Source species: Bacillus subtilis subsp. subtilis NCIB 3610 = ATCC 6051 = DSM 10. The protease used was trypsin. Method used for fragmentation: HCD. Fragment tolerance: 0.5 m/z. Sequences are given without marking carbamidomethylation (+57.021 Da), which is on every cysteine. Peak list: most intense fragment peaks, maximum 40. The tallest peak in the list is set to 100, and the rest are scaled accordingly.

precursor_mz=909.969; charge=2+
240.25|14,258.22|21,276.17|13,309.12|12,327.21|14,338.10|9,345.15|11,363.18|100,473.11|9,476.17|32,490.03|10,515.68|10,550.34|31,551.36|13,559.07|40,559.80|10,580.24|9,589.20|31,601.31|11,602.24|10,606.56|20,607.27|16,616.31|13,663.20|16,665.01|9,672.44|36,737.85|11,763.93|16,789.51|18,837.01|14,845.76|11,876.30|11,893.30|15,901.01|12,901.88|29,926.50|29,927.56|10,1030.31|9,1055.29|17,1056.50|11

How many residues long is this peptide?
It contains 15 residues.

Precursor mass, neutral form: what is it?
Using (m/z − 1.00728) × 2, the mass is 1817.923 Da.

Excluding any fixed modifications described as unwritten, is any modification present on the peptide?
Negative.

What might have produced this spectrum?
KSEQQYEHSILISEK - confident, 99%

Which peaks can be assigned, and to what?
363.18  y(3)+
559.07  b(9)++
672.44  b(11)++
476.17  y(4)+
589.20  y(5)+
926.50  y(8)+
789.51  y(7)+
1055.29  y(9)+
893.30  b(7)+
327.21  b(3)-H2O+
837.01  b(14)++ or y(14)-H2O++
276.17  y(2)+
901.01  precursor-H2O++
737.85  y(12)++
345.15  b(3)+
601.31  b(5)+
845.76  y(14)++
876.30  b(7)-NH3+
927.56  y(8)+ isotope
1030.31  b(8)+
473.11  b(4)+

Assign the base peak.
The ion observed at m/z 363.18 is y(3)+. It represents the last 3 residues (SEK), charge 1+.